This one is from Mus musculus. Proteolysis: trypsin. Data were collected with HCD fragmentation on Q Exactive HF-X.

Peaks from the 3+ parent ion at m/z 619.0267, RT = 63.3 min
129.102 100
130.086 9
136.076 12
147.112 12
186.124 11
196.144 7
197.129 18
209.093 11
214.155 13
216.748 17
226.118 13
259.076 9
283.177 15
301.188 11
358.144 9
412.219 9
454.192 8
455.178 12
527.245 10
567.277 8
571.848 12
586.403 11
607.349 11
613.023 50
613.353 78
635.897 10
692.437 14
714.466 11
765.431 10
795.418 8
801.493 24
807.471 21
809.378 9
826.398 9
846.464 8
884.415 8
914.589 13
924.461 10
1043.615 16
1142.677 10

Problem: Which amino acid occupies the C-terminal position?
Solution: K, lysine.

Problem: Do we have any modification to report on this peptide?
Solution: None to report.

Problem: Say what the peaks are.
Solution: 129.102 [y1-H2O], 613.353 [parent-NH3+++], 613.023 [parent-H2O+++], 801.493 [y7], 807.471 [y14++], 1043.615 [y9], 692.437 [y12++], 914.589 [y8], 214.155 [a2], 147.112 [y1], 455.178 [b4-NH3], 571.848 [y10++], 586.403 [y5], 714.466 [y6], 924.461 [b8-NH3], 1142.677 [y10], 635.897 [y11++], 130.086 [y1-NH3], 846.464 [b15-NH3++], 567.277 [b5-H2O], 454.192 [b4-H2O], 795.418 [b7-NH3]

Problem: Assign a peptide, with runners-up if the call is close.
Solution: QLDDLKVELSQLRVAK, 99%

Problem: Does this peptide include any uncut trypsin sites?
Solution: The sequence shows 2: after K6 and R13.

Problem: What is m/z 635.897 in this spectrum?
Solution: The signal at m/z 635.897 is annotated y11++: the last 11 residues (KVELSQLRVAK), charge 2+.

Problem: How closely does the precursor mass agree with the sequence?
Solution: Referenced to the computed m/z of 619.0264, the error is +0.4 ppm.